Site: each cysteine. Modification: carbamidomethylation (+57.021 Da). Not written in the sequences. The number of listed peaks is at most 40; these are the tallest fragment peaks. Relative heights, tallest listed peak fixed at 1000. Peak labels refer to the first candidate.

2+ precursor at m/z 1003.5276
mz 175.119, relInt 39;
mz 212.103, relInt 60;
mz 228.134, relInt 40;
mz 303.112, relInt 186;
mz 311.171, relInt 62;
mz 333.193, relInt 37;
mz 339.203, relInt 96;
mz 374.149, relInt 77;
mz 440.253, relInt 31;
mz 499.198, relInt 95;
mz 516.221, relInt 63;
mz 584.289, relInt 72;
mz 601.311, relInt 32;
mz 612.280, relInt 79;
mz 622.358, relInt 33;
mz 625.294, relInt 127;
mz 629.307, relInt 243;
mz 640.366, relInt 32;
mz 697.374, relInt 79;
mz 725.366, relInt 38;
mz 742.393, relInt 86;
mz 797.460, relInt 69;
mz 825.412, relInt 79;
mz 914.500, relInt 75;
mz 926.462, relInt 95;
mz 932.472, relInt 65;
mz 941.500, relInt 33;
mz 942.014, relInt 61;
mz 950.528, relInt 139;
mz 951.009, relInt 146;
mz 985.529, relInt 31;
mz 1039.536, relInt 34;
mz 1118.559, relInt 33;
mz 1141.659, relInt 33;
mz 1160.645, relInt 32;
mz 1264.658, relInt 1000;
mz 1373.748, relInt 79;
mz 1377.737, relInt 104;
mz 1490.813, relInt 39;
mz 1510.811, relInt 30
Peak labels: [(228.13, "int. NL"), (303.11, "b(3)"), (333.19, "y(2)"), (339.20, "int. IPQ"), (374.15, "int. CVN"), (499.20, "b(5)-NH3"), (516.22, "b(5)"), (601.31, "a(6)"), (612.28, "b(6)-NH3"), (625.29, "y(4)"), (629.31, "b(6)"), (640.37, "int. PQITSI"), (725.37, "b(7)-NH3"), (742.39, "b(7)"), (825.41, "y(6)"), (926.46, "y(7)"), (932.47, "y(15) 2+"), (1039.54, "y(8)"), (1264.66, "y(10)"), (1377.74, "y(11)"), (1490.81, "y(12)")]
Best candidate: AACVNLIPQITSIYEWK, 0.99
Elemental formula: C92H144N22O26S
Calculated monoisotopic mass: 2005.0343 Da
Error: +3.2 ppm
Bonds covered: 10 of 16
From protein: Protein CutA (CUTA, O60888)
Position in protein: 94-110
Neutral mass: 2005.041 Da

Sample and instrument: Sample: Homo sapiens. Recorded for this sample: run type: fraction series; strain: Hep3B; material: cells; health: hepatocellular carcinoma; method: Q Exactive, data-dependent LC-MS/MS; fraction: fraction 18. Fragment ions were generated by HCD.